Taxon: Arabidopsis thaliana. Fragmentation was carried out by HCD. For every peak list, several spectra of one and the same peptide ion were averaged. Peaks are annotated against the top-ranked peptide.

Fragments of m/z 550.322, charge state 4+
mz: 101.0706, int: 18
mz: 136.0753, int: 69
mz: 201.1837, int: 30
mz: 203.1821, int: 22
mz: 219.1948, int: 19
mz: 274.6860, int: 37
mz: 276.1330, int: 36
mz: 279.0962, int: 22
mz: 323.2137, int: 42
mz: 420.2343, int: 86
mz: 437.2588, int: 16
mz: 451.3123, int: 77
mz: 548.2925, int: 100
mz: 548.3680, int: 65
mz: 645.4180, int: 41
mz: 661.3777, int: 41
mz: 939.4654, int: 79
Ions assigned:
ion	m/z
b2	548.2925
b1	420.2343
b5	939.4654
y1	451.3123
imm Y	136.0753
y2	548.3680
y3^2	323.2137
y3	645.4180
b3	661.3777
y2^2	274.6860
internal-FQ	276.1330
internal-YD	279.0962
imm Q	101.0706
Suggested sequence: (itraq8)-DQIYDIFQLLPPK(itraq8) (confident, 99%)
Modifications: an iTRAQ 8-plex tag on the N-terminus and an iTRAQ 8-plex tag on K13
Elemental formula: C90[13C]14H164N22[15N]2O27
Intensity explained: 89%
Cleavages seen: 7 of 12